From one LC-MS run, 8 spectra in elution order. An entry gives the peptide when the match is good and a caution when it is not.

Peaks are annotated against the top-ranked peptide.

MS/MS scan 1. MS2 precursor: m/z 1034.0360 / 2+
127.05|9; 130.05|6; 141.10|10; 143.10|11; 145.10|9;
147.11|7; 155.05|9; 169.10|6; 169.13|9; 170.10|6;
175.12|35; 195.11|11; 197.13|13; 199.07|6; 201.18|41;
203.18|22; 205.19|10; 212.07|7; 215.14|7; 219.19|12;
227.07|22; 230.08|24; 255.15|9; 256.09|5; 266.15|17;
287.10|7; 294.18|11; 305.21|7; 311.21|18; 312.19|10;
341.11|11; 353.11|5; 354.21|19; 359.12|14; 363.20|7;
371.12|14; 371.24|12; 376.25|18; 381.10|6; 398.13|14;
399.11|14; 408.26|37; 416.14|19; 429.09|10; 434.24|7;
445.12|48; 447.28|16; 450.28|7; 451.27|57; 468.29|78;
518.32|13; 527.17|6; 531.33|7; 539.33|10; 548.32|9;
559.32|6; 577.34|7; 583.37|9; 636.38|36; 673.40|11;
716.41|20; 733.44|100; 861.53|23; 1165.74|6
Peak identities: 175.12 = y1; 371.24 = y3; 468.29 = y4; 539.33 = y5; 636.38 = y6; 733.44 = y7; 1165.74 = y8; 583.37 = y8²⁺; 130.05 = b1; 359.12 = b3; 416.14 = b4; 354.21 = y3-NH3; 450.28 = y4-H2O; 451.27 = y4-NH3; 716.41 = y7-NH3; 227.07 = b2-H2O; 341.11 = b3-H2O; 398.13 = b4-H2O; 399.11 = b4-NH3; 527.17 = b5-H2O; 169.10 = PA internal; 169.13 = PV-CO internal; 195.11 = PP internal; 197.13 = PV internal; 230.08 = DN internal; 266.15 = PPA internal; 287.10 = DNG internal; 294.18 = PPV internal; 363.20 = PPAP internal; 559.32 = PPAPPV internal; 305.21 = whole tag
Best match: (+42.01)-SDNGELEDK(+304.21)PPAPPVR
Conf.: 0.99
Modifications: acetylation on the N-terminus and an iTRAQ 8-plex tag on K9
Molecular formula: C82[13C]7H143N24[15N]O31

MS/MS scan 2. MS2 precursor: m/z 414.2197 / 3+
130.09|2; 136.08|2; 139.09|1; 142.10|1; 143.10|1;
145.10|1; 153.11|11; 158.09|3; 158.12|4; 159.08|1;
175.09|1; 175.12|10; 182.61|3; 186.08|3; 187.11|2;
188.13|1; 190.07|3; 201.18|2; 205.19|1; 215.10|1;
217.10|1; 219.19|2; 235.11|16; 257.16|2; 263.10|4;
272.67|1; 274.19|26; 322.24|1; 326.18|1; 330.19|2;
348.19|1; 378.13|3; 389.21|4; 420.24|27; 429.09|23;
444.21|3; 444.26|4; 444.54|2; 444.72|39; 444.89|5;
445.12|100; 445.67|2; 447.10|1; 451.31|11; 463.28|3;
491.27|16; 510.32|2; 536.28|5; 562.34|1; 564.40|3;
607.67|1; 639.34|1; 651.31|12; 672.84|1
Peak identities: 175.12 = y1; 274.19 = y2; 389.21 = y3; 536.28 = y4; 651.31 = y5; 420.24 = b1; 491.27 = b2; 158.09 = y1-NH3; 257.16 = y2-NH3; 463.28 = a2; 378.13 = DFD internal
Best match: (+304.21)-DAVDFDVR
Conf.: 0.99
Modifications: an iTRAQ 8-plex tag on the N-terminus
Molecular formula: C47[13C]7H85N14[15N]O18

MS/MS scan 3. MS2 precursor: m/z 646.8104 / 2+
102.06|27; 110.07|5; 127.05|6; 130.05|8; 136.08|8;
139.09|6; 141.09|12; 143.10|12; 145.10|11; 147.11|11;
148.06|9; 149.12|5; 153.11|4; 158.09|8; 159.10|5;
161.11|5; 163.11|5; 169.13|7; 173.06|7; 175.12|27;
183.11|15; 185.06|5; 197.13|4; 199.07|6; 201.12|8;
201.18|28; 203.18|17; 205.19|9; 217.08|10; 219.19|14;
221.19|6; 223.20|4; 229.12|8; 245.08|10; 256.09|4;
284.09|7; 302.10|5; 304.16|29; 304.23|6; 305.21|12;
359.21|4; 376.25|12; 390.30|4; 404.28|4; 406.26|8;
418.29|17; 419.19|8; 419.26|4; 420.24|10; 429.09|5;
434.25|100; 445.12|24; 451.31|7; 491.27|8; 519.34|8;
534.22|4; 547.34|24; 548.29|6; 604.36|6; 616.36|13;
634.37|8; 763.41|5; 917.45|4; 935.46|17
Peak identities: none
Best match: unassigned

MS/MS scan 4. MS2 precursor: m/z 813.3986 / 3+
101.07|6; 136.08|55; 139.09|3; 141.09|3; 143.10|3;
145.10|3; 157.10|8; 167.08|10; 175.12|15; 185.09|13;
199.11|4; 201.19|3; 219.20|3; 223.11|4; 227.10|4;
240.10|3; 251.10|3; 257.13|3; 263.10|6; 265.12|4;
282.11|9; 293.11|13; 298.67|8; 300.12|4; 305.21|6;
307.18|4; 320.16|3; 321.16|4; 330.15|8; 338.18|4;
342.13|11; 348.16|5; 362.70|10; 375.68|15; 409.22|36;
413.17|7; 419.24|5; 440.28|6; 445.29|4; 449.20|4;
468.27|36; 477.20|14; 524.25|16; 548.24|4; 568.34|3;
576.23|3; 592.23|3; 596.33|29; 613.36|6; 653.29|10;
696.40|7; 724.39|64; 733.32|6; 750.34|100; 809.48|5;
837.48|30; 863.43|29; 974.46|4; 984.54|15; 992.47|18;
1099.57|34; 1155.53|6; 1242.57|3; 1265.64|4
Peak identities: none
Best match: not identified

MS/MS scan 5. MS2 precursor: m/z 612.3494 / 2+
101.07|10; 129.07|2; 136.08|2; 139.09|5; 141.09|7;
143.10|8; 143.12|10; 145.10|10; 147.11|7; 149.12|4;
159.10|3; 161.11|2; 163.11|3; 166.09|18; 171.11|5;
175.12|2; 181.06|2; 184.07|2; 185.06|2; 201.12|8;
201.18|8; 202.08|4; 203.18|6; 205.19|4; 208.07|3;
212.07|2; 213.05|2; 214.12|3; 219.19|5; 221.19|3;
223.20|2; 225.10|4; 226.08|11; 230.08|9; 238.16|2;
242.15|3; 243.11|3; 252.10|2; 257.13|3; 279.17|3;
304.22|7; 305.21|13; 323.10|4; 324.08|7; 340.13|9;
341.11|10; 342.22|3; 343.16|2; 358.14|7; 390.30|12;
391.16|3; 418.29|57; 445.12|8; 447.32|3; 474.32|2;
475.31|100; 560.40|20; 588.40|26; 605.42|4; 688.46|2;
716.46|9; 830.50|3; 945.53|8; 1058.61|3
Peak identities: none
Best match: no peptide assigned

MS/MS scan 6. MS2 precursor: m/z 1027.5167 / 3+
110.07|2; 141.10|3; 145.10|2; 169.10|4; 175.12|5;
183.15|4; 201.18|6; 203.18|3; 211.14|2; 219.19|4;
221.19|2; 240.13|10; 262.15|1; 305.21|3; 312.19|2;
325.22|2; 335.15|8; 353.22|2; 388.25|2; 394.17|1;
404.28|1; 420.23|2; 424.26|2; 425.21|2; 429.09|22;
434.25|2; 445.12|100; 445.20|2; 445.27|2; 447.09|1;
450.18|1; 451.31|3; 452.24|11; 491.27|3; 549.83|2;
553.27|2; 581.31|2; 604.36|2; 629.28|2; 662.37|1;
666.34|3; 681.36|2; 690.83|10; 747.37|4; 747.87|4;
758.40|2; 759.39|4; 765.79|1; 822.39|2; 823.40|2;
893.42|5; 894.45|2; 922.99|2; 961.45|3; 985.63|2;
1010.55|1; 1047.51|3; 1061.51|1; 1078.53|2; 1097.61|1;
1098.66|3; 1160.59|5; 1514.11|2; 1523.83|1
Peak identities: none
Best match: no confident match
Part of the spectrum fits: (+304.21)-M(+15.99)PGTDAPGIPAALAFGSQVSDTLLDC(+57.02)R, charge 3, m/z 1027.52; its peaks: 175.12 = y1; 335.15 = y2; 450.18 = y3; 822.39 = b5; 893.42 = b6; 1047.51 = b8; 1078.53 = y9; 1160.59 = b9

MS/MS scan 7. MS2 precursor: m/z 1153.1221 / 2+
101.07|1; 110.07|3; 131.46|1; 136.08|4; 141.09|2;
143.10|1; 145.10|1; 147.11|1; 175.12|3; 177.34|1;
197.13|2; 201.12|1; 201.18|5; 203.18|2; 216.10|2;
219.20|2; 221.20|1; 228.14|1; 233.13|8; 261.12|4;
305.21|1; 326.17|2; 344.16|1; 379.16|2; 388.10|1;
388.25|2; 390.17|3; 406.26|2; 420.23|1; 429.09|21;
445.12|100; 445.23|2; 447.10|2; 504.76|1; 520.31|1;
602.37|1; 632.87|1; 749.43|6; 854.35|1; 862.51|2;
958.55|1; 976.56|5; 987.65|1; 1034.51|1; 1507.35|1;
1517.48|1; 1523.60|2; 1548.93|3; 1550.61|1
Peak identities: none
Best match: no confident match

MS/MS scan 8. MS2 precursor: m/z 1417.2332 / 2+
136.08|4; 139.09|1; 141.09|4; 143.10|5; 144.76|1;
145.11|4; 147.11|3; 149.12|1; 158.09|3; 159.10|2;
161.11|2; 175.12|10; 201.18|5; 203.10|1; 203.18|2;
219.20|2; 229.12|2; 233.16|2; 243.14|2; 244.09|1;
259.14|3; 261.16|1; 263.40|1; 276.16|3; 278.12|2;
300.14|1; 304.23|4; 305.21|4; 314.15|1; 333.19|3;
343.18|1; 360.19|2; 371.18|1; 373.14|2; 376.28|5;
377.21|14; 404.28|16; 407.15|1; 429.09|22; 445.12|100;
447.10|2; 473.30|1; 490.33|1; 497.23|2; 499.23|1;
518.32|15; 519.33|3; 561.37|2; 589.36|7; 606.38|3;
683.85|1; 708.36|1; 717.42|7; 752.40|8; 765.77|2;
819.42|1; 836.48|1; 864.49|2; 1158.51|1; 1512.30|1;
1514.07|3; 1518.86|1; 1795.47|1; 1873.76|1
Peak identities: 175.12 = y1; 276.16 = y2; 377.21 = y3; 752.40 = y6; 404.28 = b1; 518.32 = b2; 589.36 = b3; 717.42 = b4; 864.49 = b5; 158.09 = y1-NH3; 259.14 = y2-NH3; 360.19 = y3-NH3; 376.28 = a1; 490.33 = a2; 561.37 = a3; 836.48 = a5; 314.15 = NAQ internal; 373.14 = NEE internal; 407.15 = YNE internal; 136.08 = Imm-Y; 305.21 = whole tag; 519.33 = b2+i
Best match: (+304.21)-VNAQFLELYNEEVLDLFDTTR
Conf.: 0.90
Modifications: an iTRAQ 8-plex tag on the N-terminus
Molecular formula: C121[13C]7H197N30[15N]O41

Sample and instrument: Sample organism: Rattus rattus. The sample: material: INS-1E insulinoma cells; strain: INS-1E. The proteins underwent trypsin digestion. Spectra were acquired by HCD fragmentation; the instrument was LTQ Orbitrap Velos.